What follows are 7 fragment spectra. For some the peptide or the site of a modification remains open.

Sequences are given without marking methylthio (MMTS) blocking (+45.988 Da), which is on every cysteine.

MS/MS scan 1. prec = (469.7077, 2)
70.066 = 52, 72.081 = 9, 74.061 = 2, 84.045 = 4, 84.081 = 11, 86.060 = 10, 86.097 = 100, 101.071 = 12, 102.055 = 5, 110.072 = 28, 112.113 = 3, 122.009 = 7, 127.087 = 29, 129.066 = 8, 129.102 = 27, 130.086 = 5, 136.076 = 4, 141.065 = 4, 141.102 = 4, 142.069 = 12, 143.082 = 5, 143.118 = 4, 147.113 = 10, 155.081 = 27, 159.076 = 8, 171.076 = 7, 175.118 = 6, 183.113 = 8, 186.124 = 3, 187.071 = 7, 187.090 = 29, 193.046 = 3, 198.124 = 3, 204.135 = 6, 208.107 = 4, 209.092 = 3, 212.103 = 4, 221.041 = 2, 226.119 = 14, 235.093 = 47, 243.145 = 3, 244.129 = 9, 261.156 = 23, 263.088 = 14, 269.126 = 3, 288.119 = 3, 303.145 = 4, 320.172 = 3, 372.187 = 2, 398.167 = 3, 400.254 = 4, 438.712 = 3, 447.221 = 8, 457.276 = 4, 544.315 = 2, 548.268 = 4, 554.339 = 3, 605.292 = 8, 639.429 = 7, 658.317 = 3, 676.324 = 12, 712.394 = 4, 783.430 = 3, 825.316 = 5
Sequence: LCAGTGENK
Estimated confidence: very high
Monoisotopic mass: 937.3997 Da
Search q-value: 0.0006
Organism: Homo sapiens
Annotated peaks:
74.061: imm T
84.045: imm E-H2O
84.081: imm K-NH3
86.097: imm L/I
102.055: imm E
129.102: y1-H2O
130.086: y1-NH3
147.113: y1
235.093: a2
243.145: y2-H2O
244.129: y2-NH3
261.156: y2
263.088: b2
288.119: internal-TGE
303.145: y6++
372.187: y3-H2O
447.221: y4
548.268: y5
605.292: y6
658.317: y7-H2O
676.324: y7
825.316: y8

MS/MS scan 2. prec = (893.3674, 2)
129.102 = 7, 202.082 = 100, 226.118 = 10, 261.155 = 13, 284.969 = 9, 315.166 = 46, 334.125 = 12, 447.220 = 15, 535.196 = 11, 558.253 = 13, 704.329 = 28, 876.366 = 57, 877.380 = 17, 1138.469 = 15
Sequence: SNLCALCIGDEQGENK
Estimated confidence: very high
Monoisotopic mass: 1784.7202 Da
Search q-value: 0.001
Organism: Homo sapiens
Annotated peaks:
129.102: y1-H2O
202.082: b2
261.155: y2
315.166: b3
334.125: internal-LCA
447.220: y4
535.196: b5
558.253: y5-NH3
704.329: y6
876.366: y8
1138.469: y10

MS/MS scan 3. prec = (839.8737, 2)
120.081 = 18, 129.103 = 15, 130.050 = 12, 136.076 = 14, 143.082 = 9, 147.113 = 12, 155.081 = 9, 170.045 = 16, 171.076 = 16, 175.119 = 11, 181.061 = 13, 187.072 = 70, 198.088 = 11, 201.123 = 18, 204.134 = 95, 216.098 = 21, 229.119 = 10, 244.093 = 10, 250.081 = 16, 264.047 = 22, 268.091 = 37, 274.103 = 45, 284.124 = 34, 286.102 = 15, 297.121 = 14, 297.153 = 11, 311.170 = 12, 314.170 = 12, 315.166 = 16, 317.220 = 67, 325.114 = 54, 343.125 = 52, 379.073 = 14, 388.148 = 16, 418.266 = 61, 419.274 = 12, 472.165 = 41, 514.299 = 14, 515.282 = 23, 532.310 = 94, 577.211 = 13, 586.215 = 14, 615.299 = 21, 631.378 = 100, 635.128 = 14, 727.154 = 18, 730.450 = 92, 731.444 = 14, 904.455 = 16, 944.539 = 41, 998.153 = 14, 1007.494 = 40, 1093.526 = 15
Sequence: [Gln->pyro-Glu]-QSSGENCDVVVNTLGK
Estimated confidence: very high
Monoisotopic mass: 1677.7338 Da
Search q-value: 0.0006
Organism: Homo sapiens
Annotated peaks:
129.103: y1-H2O
147.113: y1
171.076: a2
181.061: b2-H2O
187.072: internal-GE
198.088: internal-NT-H2O
204.134: y2
216.098: internal-NT
244.093: internal-EN
264.047: internal-NC
268.091: b3-H2O
274.103: internal-SGE
286.102: b3
297.153: internal-VNT-H2O
314.170: internal-DVV
315.166: internal-VNT
317.220: y3
325.114: b4-H2O
343.125: b4
379.073: internal-NCD
388.148: internal-SGEN
418.266: y4
472.165: b5
514.299: y5-H2O
515.282: y5-NH3
532.310: y5
586.215: b6
631.378: y6
730.450: y7
944.539: y9
1093.526: y10

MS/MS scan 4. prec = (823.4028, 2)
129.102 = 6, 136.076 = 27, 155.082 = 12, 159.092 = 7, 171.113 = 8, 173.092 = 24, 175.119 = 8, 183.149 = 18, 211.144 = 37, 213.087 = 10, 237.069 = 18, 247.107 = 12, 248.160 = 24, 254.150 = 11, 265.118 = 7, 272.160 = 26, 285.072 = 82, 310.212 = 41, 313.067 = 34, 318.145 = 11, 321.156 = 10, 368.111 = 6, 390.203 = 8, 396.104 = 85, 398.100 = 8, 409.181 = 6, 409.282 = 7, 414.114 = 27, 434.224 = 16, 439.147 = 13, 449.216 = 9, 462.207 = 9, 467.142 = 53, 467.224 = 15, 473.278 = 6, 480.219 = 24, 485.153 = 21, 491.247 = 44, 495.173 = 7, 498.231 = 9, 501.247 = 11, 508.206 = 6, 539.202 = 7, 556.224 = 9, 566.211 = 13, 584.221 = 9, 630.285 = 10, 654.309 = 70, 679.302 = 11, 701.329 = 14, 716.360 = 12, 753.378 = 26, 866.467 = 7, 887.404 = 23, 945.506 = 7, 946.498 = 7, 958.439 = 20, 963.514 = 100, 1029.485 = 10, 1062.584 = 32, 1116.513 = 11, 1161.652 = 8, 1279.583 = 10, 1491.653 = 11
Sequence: CYTAVVPLVYGGETK
Estimated confidence: very high
Monoisotopic mass: 1644.7892 Da
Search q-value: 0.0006
Organism: Homo sapiens
Annotated peaks:
129.102: y1-H2O
136.076: imm Y
155.082: internal-TA-H2O
171.113: internal-AV
173.092: internal-TA
183.149: internal-PL-CO
211.144: internal-PL
247.107: internal-YT-H2O
248.160: y2
254.150: internal-TAV-H2O
265.118: internal-YT
272.160: internal-TAV
285.072: a2
310.212: internal-VPL
313.067: b2
396.104: b3-H2O
409.282: internal-VVPL
414.114: b3
434.224: y4
467.142: b4-H2O
473.278: internal-PLVY
485.153: b4
491.247: y5
556.224: a5
566.211: b5-H2O
584.221: b5
654.309: y6
753.378: y7
866.467: y8
945.506: y9-H2O
963.514: y9
1062.584: y10
1161.652: y11

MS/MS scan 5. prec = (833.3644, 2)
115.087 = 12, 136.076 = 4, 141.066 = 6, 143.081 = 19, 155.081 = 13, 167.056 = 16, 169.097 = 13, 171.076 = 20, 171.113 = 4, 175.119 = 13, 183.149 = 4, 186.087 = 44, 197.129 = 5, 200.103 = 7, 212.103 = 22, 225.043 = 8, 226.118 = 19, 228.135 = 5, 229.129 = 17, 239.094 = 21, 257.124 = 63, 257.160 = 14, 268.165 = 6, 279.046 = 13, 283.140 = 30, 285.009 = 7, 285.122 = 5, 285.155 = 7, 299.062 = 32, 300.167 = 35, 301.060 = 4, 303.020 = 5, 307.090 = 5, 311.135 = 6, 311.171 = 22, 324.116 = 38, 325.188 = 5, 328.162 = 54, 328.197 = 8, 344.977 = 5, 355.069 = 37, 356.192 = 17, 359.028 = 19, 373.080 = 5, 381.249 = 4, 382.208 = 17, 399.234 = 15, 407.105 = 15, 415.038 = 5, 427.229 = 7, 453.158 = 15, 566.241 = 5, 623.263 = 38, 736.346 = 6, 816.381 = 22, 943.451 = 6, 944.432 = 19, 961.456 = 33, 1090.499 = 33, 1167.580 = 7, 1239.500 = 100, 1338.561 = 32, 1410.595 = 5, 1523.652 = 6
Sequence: AAGGAVCEQPLGLECR
Estimated confidence: very high
Monoisotopic mass: 1664.7143 Da
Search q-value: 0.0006
Organism: Homo sapiens
Annotated peaks:
115.087: a2
143.081: b2
171.113: internal-AV
175.119: y1
186.087: internal-AGG
200.103: b3
226.118: internal-QP
228.135: internal-GAV
229.129: a4
257.124: b4
268.165: internal-PLG
279.046: internal-CE
285.155: internal-GGAV
300.167: a5
307.090: y2-NH3
324.116: y2
328.162: b5
381.249: internal-PLGL
399.234: a6
407.105: internal-CEQ
427.229: b6
453.158: y3
566.241: y4
623.263: y5
736.346: y6
943.451: y8-H2O
944.432: y8-NH3
961.456: y8
1090.499: y9
1239.500: y10
1338.561: y11
1523.652: y14

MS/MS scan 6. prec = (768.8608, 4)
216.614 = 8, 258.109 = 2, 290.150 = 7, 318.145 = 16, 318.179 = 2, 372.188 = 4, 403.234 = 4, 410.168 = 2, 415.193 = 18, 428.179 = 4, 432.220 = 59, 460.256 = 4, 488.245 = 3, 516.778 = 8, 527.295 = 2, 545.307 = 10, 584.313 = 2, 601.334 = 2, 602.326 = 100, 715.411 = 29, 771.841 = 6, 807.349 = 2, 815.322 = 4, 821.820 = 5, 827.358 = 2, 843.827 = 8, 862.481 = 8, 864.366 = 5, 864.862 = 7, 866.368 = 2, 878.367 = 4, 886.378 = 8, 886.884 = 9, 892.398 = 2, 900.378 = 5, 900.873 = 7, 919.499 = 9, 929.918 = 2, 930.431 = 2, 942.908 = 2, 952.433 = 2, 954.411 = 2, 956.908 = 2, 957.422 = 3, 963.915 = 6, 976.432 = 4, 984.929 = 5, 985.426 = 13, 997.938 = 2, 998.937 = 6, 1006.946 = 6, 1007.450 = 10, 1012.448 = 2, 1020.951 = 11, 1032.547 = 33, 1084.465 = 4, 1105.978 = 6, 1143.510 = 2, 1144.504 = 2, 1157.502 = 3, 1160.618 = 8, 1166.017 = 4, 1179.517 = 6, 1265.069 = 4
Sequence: unidentified

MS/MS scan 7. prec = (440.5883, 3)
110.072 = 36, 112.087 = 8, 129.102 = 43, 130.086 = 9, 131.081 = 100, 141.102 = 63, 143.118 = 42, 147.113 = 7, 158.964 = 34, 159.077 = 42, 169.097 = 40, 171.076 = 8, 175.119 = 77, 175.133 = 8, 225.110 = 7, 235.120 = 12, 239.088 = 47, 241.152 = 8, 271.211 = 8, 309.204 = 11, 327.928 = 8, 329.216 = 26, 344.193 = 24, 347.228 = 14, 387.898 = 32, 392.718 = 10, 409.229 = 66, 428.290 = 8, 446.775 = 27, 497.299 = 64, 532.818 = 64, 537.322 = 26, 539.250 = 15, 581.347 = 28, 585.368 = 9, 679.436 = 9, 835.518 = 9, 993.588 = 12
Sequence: SAPATGGVK[Methyl]KPHR
Estimated confidence: high
Monoisotopic mass: 1318.7470 Da
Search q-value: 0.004
Annotated peaks:
110.072: imm H
112.087: imm R-NH3
131.081: a2
141.102: internal-AP-CO
159.077: b2
169.097: internal-AP
175.119: y1
235.120: internal-PH
271.211: internal-K[Methyl]K
387.898: y11+++
409.229: y3
446.775: y8++
497.299: y9++
532.818: y10++
537.322: y4
581.347: y11++
679.436: y5
835.518: y7
993.588: y9

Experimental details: The sample analysed here came from Homo sapiens. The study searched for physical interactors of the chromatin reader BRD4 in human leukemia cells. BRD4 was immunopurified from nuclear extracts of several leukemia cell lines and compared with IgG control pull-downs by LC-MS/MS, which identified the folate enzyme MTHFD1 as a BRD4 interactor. Experimental condition: material: nuclear extract of leukemia cells; treatment: IgG control pull-down; extract: BRD4 immunopurification, on-bead digest. The digestion used trypsin. Mass spectrometer Q Exactive, fragmentation HCD.